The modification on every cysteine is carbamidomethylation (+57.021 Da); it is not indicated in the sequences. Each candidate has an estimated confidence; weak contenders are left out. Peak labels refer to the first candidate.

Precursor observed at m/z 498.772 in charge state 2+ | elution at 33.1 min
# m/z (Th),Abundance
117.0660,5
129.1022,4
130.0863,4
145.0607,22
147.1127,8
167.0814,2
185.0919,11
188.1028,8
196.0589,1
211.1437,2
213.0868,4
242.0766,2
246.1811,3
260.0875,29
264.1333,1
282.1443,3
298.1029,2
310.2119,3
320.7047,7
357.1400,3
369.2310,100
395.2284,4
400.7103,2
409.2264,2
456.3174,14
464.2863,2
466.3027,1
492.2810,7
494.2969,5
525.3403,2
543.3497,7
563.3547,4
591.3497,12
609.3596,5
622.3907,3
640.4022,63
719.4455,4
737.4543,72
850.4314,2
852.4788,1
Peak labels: [(147.1127, "y1 +K"), (246.1811, "y2 +V"), (456.3174, "y4 +PL"), (543.3497, "y5 +S"), (640.4022, "y6 +P"), (320.7047, "y6 2+"), (737.4543, "y7 +P"), (369.2310, "y7 2+"), (852.4788, "y8 +D"), (145.0607, "b2 +SG"), (260.0875, "b3 +D"), (357.1400, "b4 +P"), (850.4314, "b9"), (129.1022, "y1-H2O"), (130.0863, "y1-NH3"), (525.3403, "y5-H2O"), (622.3907, "y6-H2O"), (719.4455, "y7-H2O"), (242.0766, "b3-H2O"), (117.0660, "a2"), (167.0814, "int. PS-H2O"), (185.0919, "int. PS"), (211.1437, "int. PL"), (213.0868, "int. DP"), (264.1333, "int. PPS-H2O"), (282.1443, "int. PPS"), (310.2119, "int. PLV"), (395.2284, "int. PSPL"), (492.2810, "int. PPSPL"), (494.2969, "int. PSPLV"), (591.3497, "int. PPSPLV")]
Best candidate: SGDPPSPLVK
Assignment confidence: 99%
Not ruled out: none found
Matched intensity: 94%; Bonds covered: 7 of 9; Source protein: Cell division cycle-associated protein 3 (CDCA3, Q99618); Observed mass: 995.529 Da; Order taken from the database: S1-G2, P7-L8

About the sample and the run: The specimen is from Homo sapiens. For these spectra the fragmentation method was HCD.